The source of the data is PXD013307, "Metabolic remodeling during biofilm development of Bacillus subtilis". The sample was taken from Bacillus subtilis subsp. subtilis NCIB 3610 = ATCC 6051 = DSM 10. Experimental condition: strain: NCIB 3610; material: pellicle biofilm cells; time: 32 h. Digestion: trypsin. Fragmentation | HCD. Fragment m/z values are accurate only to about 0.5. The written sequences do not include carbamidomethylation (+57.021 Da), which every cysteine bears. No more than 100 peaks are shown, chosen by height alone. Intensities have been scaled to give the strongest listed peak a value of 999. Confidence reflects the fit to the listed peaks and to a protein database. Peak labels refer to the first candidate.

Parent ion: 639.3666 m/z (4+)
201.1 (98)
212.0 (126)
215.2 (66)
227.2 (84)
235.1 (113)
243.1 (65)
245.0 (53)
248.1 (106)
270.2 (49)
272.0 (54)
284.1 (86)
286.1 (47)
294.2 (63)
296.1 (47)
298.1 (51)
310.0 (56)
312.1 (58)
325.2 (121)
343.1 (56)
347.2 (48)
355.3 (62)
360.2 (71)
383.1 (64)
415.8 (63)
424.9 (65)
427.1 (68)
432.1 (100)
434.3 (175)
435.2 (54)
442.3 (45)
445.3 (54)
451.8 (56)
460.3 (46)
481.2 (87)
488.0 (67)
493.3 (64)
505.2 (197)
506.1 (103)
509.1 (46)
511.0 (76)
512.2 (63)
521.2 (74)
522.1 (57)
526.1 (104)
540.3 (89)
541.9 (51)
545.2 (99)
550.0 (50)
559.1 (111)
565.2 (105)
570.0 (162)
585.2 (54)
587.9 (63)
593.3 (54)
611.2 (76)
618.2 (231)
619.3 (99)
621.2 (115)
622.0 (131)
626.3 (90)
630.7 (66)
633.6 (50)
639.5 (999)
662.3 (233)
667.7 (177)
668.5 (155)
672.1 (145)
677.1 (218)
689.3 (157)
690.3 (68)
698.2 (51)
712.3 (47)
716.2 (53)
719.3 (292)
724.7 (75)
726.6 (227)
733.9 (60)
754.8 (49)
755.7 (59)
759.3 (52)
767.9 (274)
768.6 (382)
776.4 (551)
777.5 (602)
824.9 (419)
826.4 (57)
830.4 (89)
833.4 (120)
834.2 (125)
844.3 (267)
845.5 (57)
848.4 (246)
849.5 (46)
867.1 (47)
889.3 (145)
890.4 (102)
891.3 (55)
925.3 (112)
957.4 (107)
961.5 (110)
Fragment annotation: 201.1 [b2], 248.1 [y2], 298.1 [b3], 347.2 [y3], 434.3 [y4], 505.2 [y5], 618.2 [y6], 619.3 [y6 isotope], 689.3 [y7], 690.3 [y7 isotope], 726.6 [b12^2+], 767.9 [b13-H2O^2+], 776.4 [y8], 824.9 [b14-H2O^2+ or b14-NH3^2+], 833.4 [b14^2+], 889.3 [y9], 890.4 [y9 isotope]
ID: SIPHFLNRFEPITILSALASVTK (prob. 99%)
Modified residues: none; Theoretical neutral mass: 2553.4319 Da; Precursor error: +2.1 ppm; Matched intensity: 25%; Bond coverage: 11 of 22; Protein match: N-acetyl-S-alkylcysteine sulfoxide monooxygenase (cmoJ, O34974); Taxon: Bacillus subtilis